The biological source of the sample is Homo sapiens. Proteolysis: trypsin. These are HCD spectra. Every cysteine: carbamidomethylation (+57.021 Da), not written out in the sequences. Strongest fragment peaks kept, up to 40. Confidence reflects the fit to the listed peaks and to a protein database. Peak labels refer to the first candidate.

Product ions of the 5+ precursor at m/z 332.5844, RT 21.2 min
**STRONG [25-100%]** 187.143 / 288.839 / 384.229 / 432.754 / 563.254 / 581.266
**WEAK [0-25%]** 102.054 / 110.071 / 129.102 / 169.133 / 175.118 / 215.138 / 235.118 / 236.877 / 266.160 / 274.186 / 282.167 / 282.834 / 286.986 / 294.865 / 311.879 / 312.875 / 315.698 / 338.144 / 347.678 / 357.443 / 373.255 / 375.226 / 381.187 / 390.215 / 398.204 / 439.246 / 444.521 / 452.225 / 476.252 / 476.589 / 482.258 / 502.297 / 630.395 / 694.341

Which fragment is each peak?
- 175.118: y1 +R
- 274.186: y2 +V
- 373.255: y3 +V
- 502.297: y4 +E
- 630.395: y5 +K
- 315.698: y5(2+)
- 384.229: y6(2+) +H
- 432.754: y7(2+) +P
- 288.839: y7(3+)
- 439.246: y11(3+)
- 482.258: y12(3+) +E
- 215.138: b2 +TL
- 398.204: b7(2+)
- 375.226: y6-H2O(2+)
- 187.143: a2
- 235.118: int. PH
- 266.160: int. HK
- 338.144: int. EAH
- 381.187: int. HKD
- 452.225: int. AHKD
- 102.054: imm(E)
- 110.071: imm(H)

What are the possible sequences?
TLEAHKDPHKEVVR, firm

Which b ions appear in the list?
b2 and b7.

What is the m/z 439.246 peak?
Peak m/z 439.246 -> y11(3+): the last 11 residues (AHKDPHKEVVR), charge 3+.

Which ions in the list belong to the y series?
y1, y2, y3, y4, y5, y6, y7, y11 and y12.